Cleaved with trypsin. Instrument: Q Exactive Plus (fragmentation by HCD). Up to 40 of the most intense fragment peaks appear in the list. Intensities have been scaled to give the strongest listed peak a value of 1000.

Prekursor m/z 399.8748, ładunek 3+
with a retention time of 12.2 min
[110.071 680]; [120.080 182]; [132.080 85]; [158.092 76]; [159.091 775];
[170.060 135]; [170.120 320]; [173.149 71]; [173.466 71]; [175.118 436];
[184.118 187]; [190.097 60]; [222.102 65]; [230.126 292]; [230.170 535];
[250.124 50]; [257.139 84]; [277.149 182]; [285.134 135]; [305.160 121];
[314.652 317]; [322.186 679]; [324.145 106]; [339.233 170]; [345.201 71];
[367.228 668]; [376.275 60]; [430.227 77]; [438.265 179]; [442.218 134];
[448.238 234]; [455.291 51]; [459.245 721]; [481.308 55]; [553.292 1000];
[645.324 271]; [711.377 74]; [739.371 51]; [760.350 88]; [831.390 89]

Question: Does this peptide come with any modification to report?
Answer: Yes: a TMT 6/10/11-plex tag on the N-terminus.

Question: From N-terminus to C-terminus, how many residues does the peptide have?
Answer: Residues: 7.

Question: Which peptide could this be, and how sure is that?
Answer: (tmt)-HADWHFR
Probability correct: 0.99

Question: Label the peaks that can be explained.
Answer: 553.29 = b3, 159.09 = imm(W), 459.25 = y3, 110.07 = imm(H), 322.19 = y2, 367.23 = b1, 230.17 = intact tag, 175.12 = y1, 314.65 = y4-NH3 2+, 230.13 = y3 2+, 645.32 = y4, 184.12 = b1 2+, 277.15 = b3 2+, 120.08 = imm(F), 438.27 = b2, 339.23 = a1, 285.13 = internal-HF, 442.22 = y3-NH3, 305.16 = y2-NH3, 324.15 = internal-WH, 831.39 = y6, 760.35 = y5, 257.14 = internal-HF-CO, 158.09 = y1-NH3, 711.38 = a4, 739.37 = b4

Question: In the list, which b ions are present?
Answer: b1, b2, b3 and b4.

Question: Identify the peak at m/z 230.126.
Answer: The peak at m/z 230.126 belongs to y3 2+, i.e. the last 3 residues (HFR), charge 2+.

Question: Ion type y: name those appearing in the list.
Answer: y1, y2, y3, y4, y5 and y6.